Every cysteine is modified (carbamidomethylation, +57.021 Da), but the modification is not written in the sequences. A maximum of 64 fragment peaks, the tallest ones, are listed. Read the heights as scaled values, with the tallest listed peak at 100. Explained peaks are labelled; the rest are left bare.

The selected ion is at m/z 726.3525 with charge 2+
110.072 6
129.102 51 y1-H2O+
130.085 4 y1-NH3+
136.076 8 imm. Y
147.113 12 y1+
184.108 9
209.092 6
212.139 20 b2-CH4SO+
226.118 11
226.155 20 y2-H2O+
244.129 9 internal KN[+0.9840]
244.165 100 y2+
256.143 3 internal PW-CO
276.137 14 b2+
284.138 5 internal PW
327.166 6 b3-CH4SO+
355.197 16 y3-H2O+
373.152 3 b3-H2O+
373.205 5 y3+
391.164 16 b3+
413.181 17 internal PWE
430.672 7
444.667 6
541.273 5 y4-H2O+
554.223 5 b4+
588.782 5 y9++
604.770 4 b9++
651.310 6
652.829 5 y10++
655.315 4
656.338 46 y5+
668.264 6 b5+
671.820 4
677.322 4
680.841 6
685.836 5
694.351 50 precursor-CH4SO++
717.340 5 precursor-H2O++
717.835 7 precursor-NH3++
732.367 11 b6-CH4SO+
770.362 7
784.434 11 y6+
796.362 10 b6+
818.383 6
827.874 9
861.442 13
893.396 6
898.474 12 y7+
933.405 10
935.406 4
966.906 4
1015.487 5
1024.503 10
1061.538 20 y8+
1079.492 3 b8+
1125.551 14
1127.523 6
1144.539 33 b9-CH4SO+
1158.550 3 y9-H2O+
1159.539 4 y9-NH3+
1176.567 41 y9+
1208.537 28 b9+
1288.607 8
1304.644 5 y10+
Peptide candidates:
1. M[+15.9949]KN[+0.9840]YNKPWEPK | firm
Chemical formula: C66H98N16O19S; Monoisotopic mass: 1450.6915 Da; Intensity explained: 78%; Backbone bonds with an ion: 9 of 10; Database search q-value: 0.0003; Protein: ATP synthase F(0) complex subunit 8 (MT-ATP8, P03928); Location: 44-54; Residues the ladder does not order: P7-W8

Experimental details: The sample derives from Homo sapiens. Tissue homogenized, TCA precipitated, reduced/alkylated, Lys-C/trypsin in-solution digest, C18 SepPak desalting, high-pH reversed-phase prefractionation into 12 fractions; nano-LC C18 1 h gradient, Q Exactive HF, positive ESI, data-dependent Top12 HCD. Experimental condition: material: right atrium biopsy; clinical group: mitral valve regurgitation; fraction: 1. Protease for the digest: trypsin. Fragmentation was carried out by HCD.